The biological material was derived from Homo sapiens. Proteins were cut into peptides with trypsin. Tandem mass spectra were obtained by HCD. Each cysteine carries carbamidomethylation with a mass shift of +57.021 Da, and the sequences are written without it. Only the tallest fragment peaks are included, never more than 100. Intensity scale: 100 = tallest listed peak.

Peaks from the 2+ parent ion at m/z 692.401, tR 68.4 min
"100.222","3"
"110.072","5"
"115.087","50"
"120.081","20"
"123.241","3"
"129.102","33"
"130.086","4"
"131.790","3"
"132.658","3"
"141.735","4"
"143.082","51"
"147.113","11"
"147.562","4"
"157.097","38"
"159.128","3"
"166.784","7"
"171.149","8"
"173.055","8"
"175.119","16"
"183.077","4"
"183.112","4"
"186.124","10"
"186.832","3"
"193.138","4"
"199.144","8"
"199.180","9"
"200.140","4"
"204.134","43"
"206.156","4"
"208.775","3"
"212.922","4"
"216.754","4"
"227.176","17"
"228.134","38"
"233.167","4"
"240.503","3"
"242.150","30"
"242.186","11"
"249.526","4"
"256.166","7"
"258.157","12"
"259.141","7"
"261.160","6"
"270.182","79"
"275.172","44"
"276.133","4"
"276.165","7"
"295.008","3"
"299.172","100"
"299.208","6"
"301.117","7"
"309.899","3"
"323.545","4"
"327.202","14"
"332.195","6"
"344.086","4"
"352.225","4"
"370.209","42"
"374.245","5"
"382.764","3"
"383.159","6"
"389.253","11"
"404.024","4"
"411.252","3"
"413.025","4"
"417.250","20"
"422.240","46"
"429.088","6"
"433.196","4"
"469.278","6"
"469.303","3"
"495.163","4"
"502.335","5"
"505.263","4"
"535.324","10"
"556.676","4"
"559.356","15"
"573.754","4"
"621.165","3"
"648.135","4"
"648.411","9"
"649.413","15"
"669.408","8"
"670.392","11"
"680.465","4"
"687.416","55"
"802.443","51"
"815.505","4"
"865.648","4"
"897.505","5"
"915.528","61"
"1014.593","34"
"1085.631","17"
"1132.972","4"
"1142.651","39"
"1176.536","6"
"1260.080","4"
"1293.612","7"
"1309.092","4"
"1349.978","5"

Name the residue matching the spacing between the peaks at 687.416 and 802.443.
Between the peaks lies a gap of 115.027, matching aspartate (D), for which the residue mass is 115.027.

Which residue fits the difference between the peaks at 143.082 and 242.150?
The match is valine (V): gap 99.068, residue mass 99.068.

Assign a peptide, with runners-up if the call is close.
- [+43.0058]-VVGAVIDQGLITR: 99%

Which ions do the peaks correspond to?
a1+ at 115.087 | int(VG-CO) at 129.102 | b1+ at 143.082 | int(VG) at 157.097 | y1+ at 175.119 | int(LI-CO) at 199.180 | int(LI) at 227.176 | int(VGA) at 228.134 | b2+ at 242.150 | y2-H2O+ at 258.157 | y2-NH3+ at 259.141 | y2+ at 276.165 | b3+ at 299.172 | int(DQG) at 301.117 | int(VGAV) at 327.202 | b4+ at 370.209 | y3+ at 389.253 | b5+ at 469.278 | y4+ at 502.335 | y5+ at 559.356 | y6-H2O+ at 669.408 | y6-NH3+ at 670.392 | y6+ at 687.416 | y7+ at 802.443 | y8+ at 915.528 | y9+ at 1014.593 | y10+ at 1085.631 | y11+ at 1142.651

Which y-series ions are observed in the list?
y1, y2, y3, y4, y5, y6, y7, y8, y9, y10 and y11.

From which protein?
Uncharacterized protein C11orf98 (C11orf98, E9PRG8), residues 36 to 48.

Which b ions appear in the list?
b1, b2, b3, b4 and b5.